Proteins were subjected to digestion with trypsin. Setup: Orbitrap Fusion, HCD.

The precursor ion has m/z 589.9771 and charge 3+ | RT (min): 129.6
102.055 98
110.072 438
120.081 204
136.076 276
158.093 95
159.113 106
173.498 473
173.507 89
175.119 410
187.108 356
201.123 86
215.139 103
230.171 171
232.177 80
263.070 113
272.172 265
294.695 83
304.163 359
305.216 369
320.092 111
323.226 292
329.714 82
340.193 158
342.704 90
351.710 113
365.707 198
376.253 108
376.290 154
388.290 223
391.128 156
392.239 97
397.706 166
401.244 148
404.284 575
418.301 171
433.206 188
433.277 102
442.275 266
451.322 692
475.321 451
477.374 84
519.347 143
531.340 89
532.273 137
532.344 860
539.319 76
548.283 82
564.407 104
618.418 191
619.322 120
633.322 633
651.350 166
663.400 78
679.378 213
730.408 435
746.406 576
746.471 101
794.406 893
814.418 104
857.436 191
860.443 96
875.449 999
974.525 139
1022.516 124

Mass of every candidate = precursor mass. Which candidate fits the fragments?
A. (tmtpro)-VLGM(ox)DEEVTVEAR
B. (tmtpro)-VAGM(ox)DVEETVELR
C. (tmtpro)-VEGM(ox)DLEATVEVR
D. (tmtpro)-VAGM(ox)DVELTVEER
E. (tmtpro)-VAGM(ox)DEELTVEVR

D
In terms of matched b and y ions, the counts are 2 for A, 10 for B, 2 for C, 14 for D and 7 for E.

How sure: very high
Peak assignments:
ion	m/z
imm(E)	102.06
y_1-NH3	158.09
y_1	175.12
int(TV)	201.12
int(LT)	215.14
int(M(ox)D)	263.07
y_2	304.16
tag ion	305.22
int(GM(ox)D)	320.09
a_1	376.29
int(AGM(ox)D)	391.13
b_1	404.28
y_3	433.21
b_2	475.32
y_4	532.27
b_3	532.34
y_5	633.32
b_4	679.38
b_5-CH4SO	730.41
y_6	746.41
b_5	794.41
y_7-H2O	857.44
y_7	875.45
y_8	974.53
b_7	1022.52